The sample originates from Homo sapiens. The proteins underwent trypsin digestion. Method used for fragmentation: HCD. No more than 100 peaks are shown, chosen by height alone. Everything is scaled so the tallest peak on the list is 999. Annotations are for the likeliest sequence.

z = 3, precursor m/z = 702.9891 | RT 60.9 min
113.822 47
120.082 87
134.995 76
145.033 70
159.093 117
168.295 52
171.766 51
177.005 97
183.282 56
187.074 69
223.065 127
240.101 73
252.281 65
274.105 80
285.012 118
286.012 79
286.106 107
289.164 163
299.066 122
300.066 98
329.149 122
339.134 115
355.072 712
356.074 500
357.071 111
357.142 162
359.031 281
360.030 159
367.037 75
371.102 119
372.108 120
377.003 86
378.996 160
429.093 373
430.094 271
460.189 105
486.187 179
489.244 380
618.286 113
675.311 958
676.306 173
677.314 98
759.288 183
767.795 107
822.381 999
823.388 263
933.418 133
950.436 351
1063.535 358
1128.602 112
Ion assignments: 120.082 = immonium F, 159.093 = immonium W, 187.074 = int DA, 274.105 = int SDA, 286.106 = b(3), 289.164 = y(2), 329.149 = y(6)-H2O 2+, 339.134 = b(4)-H2O, 357.142 = b(4), 460.189 = int SDAW, 486.187 = b(5), 489.244 = y(4), 618.286 = y(5), 675.311 = y(6), 759.288 = b(8), 822.381 = y(7), 823.388 = y(7) isotope, 933.418 = y(8)-NH3, 950.436 = y(8), 1063.535 = y(9)
Peptide: (pyro)-QSSAESDAWVLQFGEAENR
Assignment confidence: almost certain, 99%
Error: +7.8 ppm
Bond coverage: 11 of 18
Neutral mass: 2105.945 Da